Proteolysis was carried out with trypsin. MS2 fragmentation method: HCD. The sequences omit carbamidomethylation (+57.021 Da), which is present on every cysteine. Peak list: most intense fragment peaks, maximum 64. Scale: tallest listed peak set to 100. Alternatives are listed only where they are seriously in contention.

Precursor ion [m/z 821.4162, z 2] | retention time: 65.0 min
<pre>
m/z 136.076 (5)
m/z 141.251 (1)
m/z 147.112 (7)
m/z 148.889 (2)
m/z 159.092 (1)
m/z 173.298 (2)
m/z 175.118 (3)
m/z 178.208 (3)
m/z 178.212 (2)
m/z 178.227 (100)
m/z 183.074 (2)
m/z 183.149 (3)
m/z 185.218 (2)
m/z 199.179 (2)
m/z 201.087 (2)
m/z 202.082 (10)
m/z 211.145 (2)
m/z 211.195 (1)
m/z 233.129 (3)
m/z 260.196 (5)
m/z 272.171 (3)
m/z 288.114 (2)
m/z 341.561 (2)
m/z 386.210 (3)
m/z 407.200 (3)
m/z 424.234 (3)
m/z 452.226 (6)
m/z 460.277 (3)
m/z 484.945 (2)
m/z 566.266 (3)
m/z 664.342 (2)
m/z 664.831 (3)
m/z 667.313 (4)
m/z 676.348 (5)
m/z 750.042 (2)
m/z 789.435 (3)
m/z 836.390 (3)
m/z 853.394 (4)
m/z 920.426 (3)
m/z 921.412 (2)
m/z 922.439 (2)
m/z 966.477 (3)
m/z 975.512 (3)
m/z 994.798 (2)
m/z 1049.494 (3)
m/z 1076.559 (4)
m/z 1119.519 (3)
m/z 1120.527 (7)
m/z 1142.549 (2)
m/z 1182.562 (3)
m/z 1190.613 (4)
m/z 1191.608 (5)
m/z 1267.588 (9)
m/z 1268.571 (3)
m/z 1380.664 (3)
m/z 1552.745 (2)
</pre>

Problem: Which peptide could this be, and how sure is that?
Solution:
1) SNIHNTWISEAELK | 99%

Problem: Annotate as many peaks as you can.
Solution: y1 at 147.112, imm(W) at 159.092, b2 at 202.082, y2 at 260.196, y7-H2O^2+ at 386.210, b4 at 452.226, y4 at 460.277, b5 at 566.266, y11^2+ at 664.342, b6 at 667.313, y6 at 676.348, y7 at 789.435, b7 at 853.394, b8 at 966.477, y8 at 975.512, y9 at 1076.559, b10 at 1182.562, y10 at 1190.613, y10 iso1 at 1191.608